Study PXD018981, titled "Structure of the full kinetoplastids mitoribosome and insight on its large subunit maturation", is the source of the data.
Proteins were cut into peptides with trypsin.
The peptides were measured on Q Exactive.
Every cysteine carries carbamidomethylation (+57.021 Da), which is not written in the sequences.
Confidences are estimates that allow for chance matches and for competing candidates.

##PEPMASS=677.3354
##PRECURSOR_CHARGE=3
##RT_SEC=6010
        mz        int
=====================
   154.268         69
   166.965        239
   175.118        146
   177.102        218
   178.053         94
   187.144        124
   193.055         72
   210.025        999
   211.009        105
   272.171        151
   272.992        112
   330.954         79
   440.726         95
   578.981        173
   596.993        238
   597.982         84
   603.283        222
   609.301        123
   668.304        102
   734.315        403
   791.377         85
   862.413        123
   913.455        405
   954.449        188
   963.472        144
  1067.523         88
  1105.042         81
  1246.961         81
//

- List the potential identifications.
  #1 GFPFRDAYLTKMNEANR | confident

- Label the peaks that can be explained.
  y1 (175.118), a2 (177.102), y5 (603.283), y15+++ (609.301), y6 (734.315), b7 (791.377), y7 (862.413), y15++ (913.455), b8 (954.449), y8 (963.472), b9 (1067.523)